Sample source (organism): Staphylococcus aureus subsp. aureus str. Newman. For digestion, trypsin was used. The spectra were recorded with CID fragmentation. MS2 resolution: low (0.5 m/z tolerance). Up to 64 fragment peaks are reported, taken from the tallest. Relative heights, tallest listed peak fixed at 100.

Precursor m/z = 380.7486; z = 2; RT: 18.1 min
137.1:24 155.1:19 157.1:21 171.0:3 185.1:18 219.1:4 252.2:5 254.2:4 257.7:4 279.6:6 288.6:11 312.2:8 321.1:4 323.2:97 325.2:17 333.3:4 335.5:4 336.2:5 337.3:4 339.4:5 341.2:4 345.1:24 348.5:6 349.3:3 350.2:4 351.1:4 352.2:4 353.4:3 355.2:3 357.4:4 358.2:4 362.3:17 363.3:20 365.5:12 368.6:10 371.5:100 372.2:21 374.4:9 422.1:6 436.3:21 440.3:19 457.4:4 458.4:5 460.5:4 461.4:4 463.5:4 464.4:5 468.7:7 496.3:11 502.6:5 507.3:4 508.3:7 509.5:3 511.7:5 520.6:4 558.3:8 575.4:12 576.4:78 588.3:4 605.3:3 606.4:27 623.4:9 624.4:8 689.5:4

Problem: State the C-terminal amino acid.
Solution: Lysine (K)

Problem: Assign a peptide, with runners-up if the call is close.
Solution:
* ALK(+8.01)DAVK(+8.01) (confidence 99%)

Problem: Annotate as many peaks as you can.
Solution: 137.1 y1-H2O, 155.1 y1, 157.1 a2, 185.1 b2, 254.2 y2, 325.2 y3, 345.1 y6^2, 371.5 precursor-H2O^2, 436.3 b4, 440.3 y4, 507.3 b5, 576.4 y5, 588.3 b6-H2O, 606.4 b6, 689.5 y6

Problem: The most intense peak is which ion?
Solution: m/z 371.5, ion precursor-H2O^2, the whole peptide after loss of water.